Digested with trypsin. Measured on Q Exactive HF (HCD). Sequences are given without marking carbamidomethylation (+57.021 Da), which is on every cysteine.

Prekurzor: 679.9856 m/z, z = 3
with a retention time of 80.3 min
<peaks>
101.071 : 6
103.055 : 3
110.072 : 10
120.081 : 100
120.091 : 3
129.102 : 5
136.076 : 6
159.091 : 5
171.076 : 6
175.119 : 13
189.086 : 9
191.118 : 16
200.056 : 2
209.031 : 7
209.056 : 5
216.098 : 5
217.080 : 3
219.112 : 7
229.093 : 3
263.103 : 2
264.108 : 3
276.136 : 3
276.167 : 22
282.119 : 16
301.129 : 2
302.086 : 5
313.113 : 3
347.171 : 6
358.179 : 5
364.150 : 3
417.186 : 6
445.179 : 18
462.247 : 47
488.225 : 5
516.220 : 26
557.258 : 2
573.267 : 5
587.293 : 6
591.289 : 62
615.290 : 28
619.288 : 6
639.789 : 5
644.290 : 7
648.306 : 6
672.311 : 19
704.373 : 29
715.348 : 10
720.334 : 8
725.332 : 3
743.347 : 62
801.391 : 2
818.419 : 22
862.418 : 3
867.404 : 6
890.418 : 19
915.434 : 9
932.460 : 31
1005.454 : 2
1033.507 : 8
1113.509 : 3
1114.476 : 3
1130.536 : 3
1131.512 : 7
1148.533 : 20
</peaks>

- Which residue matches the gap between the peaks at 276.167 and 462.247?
  The match is tryptophan (W): gap 186.080, residue mass 186.079.

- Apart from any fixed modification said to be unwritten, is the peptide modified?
  Yes (deamidation on N10).

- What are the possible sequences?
  SGHYAVGAFN[Deamidated]TNNLEWTR [99%]

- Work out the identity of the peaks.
  110.07 (Imm-H), 120.08 (Imm-F), 136.08 (Imm-Y), 159.09 (Imm-W), 175.12 (y1), 189.09 (int N[Deamidated]T-CO), 191.12 (int AF-CO), 216.10 (int TN), 217.08 (int N[Deamidated]T), 219.11 (int AF), 229.09 (int NN), 263.10 (int FN[Deamidated]), 264.11 (b3-H2O), 276.14 (int GAF), 276.17 (y2), 282.12 (b3), 301.13 (int HY), 364.15 (int FN[Deamidated]T), 417.19 (a4), 445.18 (b4), 462.25 (y3), 488.23 (a5), 516.22 (b5), 587.29 (a6), 591.29 (y4), 615.29 (b6), 639.79 (y10-NH3 2+), 648.31 (y10 2+), 672.31 (b7), 704.37 (y5), 715.35 (a8), 725.33 (b8-H2O), 743.35 (b8), 801.39 (y6-NH3), 818.42 (y6), 862.42 (a9), 890.42 (b9), 915.43 (y7-NH3), 932.46 (y7), 1033.51 (y8), 1131.51 (y9-NH3), 1148.53 (y9)

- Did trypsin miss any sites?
  It has none.